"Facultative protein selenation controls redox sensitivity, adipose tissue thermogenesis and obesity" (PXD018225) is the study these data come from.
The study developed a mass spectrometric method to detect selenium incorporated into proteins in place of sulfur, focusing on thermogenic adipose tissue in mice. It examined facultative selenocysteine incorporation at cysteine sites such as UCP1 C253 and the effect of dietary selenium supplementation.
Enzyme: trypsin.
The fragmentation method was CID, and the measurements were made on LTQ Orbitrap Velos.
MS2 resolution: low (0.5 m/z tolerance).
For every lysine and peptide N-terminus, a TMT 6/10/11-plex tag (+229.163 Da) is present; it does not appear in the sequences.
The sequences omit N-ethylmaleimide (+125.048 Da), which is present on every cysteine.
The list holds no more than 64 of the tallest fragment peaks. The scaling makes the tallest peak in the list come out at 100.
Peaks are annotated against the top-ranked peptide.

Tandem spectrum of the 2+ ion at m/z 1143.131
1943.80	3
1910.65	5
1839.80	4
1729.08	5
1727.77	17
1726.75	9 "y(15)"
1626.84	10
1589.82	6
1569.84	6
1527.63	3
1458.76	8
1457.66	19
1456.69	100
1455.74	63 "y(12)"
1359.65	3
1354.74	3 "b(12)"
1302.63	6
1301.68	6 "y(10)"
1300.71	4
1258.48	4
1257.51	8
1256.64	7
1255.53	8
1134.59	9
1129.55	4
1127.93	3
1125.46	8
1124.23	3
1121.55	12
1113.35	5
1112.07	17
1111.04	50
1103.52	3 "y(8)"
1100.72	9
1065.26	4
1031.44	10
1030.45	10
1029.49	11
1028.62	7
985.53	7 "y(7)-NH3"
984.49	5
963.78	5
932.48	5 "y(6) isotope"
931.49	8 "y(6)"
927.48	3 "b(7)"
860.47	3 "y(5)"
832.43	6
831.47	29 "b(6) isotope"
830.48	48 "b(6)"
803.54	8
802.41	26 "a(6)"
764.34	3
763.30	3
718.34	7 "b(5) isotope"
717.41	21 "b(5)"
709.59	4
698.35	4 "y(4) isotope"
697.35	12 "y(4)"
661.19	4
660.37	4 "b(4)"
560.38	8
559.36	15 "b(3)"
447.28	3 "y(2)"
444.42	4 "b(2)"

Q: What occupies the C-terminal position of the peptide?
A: K, lysine.

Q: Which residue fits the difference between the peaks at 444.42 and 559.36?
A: gap=114.94; residue=aspartate (D); residue mass=115.03

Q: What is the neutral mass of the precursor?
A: 2284.247 Da, obtained as 2 × (m/z − 1.00728).

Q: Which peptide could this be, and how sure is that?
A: LTDTGLPGPTTAAYSYAK
Confidence: high
Other contenders: -

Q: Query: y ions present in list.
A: y2, y4, y5, y6, y8, y10, y12 and y15.

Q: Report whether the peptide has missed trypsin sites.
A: None.